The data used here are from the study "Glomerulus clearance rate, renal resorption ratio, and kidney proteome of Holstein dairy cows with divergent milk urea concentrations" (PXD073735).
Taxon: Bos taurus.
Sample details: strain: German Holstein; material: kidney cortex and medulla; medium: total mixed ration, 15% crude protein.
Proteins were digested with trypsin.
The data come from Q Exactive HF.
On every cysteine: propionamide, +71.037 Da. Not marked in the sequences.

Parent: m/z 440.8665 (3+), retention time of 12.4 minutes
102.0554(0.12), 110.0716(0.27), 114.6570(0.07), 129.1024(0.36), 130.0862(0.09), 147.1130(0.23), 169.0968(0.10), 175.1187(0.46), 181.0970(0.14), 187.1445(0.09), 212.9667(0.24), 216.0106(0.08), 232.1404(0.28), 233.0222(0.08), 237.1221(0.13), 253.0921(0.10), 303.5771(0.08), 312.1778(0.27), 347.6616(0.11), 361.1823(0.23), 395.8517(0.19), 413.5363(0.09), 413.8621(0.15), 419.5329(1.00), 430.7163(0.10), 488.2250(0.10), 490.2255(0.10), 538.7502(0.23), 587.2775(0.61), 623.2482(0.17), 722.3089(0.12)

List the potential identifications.
- M(ox)PTDRDVEEGR [99%]

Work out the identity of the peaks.
m/z 175.1187: y1 +R
m/z 232.1404: y2 +G
m/z 361.1823: y3 +E
m/z 181.0970: y3(2+)
m/z 490.2255: y4 +E
m/z 430.7163: y7(2+) +RDV
m/z 488.2250: y8(2+) +D
m/z 538.7502: y9(2+) +T
m/z 587.2775: y10(2+) +P
m/z 419.5329: p-CH4SO(3+)
m/z 102.0554: imm(E)

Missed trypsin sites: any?
Uncut after R5; total 1.

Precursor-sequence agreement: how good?
With a calculated m/z of 440.8665, the error comes to +0.1 ppm.

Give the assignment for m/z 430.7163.
The peak at m/z 430.7163 is assigned to y7(2+), which represents the last 7 residues (RDVEEGR), charge 2+.

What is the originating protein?
Solute carrier family 13 member 2 (SLC13A2, A0AAA9TIC9), residues 162 to 172.